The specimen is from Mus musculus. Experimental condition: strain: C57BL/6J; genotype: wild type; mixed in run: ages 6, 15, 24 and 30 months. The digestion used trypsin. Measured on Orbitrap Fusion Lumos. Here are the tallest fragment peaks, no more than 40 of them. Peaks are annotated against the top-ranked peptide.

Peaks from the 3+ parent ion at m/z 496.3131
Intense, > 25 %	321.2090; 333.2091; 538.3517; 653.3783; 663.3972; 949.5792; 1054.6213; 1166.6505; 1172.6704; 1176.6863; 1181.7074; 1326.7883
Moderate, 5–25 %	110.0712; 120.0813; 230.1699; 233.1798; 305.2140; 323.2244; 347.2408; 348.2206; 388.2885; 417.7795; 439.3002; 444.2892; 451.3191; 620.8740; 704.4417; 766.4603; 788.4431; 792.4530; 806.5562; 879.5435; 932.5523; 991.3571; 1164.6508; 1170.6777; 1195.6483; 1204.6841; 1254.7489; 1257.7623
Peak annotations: y1 +K(tmtpro) at 451.3191 | y2 +S at 538.3517 | y3 +D at 653.3783 | y4 +L at 766.4603 | y5 +L at 879.5435 | b4^2+ at 417.7795 | b5 +D at 949.5792 | b3-NH3 at 704.4417 | b5-NH3 at 932.5523 | imm(F) at 120.0813 | whole tag at 305.2140
Best candidate: (tmtpro)-RFLLDSK(tmtpro)
Reliability: firm
Not ruled out: none
Source protein: Glutamyl aminopeptidase (Enpep, P16406)
Residues: 551-557
Measured neutral mass: 1485.917 Da